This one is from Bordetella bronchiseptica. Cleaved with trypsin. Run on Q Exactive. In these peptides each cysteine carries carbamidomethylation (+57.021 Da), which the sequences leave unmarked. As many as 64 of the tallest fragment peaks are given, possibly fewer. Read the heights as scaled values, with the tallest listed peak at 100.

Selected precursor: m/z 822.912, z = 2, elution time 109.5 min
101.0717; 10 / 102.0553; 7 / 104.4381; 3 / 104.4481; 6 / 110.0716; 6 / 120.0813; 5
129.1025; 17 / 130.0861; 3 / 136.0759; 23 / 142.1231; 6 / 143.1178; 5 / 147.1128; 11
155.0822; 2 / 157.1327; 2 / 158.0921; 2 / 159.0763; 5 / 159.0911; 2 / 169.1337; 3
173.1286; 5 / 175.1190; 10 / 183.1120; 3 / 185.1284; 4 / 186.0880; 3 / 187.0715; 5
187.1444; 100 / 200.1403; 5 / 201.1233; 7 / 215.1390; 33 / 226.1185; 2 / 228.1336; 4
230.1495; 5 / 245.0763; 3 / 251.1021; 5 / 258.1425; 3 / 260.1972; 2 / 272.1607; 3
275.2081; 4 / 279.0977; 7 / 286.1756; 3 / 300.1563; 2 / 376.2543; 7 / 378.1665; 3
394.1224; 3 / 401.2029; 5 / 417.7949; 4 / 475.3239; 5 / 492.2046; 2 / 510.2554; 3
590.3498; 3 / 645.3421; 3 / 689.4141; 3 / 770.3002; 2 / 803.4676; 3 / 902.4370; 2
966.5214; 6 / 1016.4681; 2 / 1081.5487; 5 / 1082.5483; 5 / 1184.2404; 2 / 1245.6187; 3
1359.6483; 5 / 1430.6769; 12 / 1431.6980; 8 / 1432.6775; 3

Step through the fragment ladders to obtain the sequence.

Precursor m/z 822.912 at 2+ works out to 1643.809 Da neutral mass.

The y ions, taken from the C-terminus, build up from water plus a proton (19.018):
y1 147.1128: +128.0950 = K
y2 275.2081: +128.0953 = K
y3 376.2543: +101.0462 = T
y4 475.3239: +99.0696 = V
y5 590.3498: +115.0259 = D
y6 689.4141: +99.0643 = V
y7 803.4676: +114.0535 = N
y8 966.5214: +163.0538 = Y
y9 1081.5487: +115.0273 = D
y11 1359.6483: +278.0996 = tentatively D + Y, or F + M, order unknown
y12 1430.6769: +71.0286 = A
End of the y ladder to MH+: 214.14 = tentatively L/I + T, order unknown

Beginning at a proton (1.007), read the b ions from the N-terminus:
b2 215.1390: +214.1317 = tentatively L/I + T, order unknown
b3 286.1756: +71.0366 = A
b4 401.2029: +115.0273 = D

Joining the ladders at b 401.2029 and y 1081.5487: 163.07 = Y

That gives [gap 214.1317]ADYDYNVDVTKK; these steps do not settle the rest.

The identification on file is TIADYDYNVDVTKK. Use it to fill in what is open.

The gap of 214.1317 is TI, calculated 214.132.
Calculated mass 1643.804 Da; observed 1643.809 Da.

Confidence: 99%
What each peak is: 187.14 a_2, 215.14 b_2, 136.08 Y immonium, 129.10 y_1-H2O, 1430.68 y_12, 147.11 y_1, 279.10 internal-DY, 201.12 internal-VT, 376.25 y_3, 966.52 y_8, 230.15 internal-TK, 1359.65 y_11, 173.13 internal-VT-CO, 1082.55 y_9+i, 251.10 internal-DY-CO, 1081.55 y_9, 475.32 y_4, 159.08 internal-AD-CO, 187.07 internal-AD, 401.20 b_4, 275.21 y_2, 185.13 internal-IA, 130.09 y_1-NH3, 394.12 internal-DYD, 286.18 b_3, 590.35 y_5, 803.47 y_7, 183.11 internal-VT-H2O, 689.41 y_6, 300.16 internal-IAD, 157.13 internal-IA-CO, 492.20 internal-DYNV